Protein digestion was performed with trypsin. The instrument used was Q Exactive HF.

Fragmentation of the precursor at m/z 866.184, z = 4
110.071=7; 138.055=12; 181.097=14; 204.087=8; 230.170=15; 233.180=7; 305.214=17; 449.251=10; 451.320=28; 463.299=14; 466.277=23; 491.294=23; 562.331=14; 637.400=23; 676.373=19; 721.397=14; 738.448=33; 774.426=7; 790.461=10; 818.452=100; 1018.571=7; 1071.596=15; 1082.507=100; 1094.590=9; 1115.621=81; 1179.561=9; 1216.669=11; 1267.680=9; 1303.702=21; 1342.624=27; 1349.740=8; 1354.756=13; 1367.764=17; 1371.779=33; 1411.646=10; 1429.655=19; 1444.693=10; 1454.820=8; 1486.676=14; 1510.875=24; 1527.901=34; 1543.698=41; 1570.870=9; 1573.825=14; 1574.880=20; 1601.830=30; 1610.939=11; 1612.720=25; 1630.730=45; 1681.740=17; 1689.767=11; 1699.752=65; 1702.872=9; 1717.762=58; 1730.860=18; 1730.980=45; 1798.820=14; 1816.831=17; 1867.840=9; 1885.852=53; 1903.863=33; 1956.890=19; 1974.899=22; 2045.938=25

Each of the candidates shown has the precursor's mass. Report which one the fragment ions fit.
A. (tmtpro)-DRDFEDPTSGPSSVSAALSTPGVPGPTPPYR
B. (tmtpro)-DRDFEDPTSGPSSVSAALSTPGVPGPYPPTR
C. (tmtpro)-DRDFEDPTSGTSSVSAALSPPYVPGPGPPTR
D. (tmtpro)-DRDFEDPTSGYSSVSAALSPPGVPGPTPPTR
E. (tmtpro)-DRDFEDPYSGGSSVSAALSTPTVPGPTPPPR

It is E, (tmtpro)-DRDFEDPYSGGSSVSAALSTPTVPGPTPPPR.

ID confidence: high, 99%
Peak assignments: 818.45 is y8; 1082.51 is b6; 1115.62 is y11; 1699.75 is b13-18; 1717.76 is b13; 1885.85 is b15-18; 1630.73 is b12; 1543.70 is b11; 1903.86 is b15; 1342.62 is b8; 1612.72 is b12-18; 2045.94 is b17; 466.28 is y4; 1974.90 is b16; 1303.70 is y13; 1429.66 is b9; 1956.89 is b16-18; 1816.83 is b14; 305.21 is intact tag; 1486.68 is b10; 721.40 is y7; 1798.82 is b14-18; 1689.77 is a13; 1216.67 is y12; 1411.65 is b9-18; 449.25 is y4-17; 1179.56 is b7; 1018.57 is y10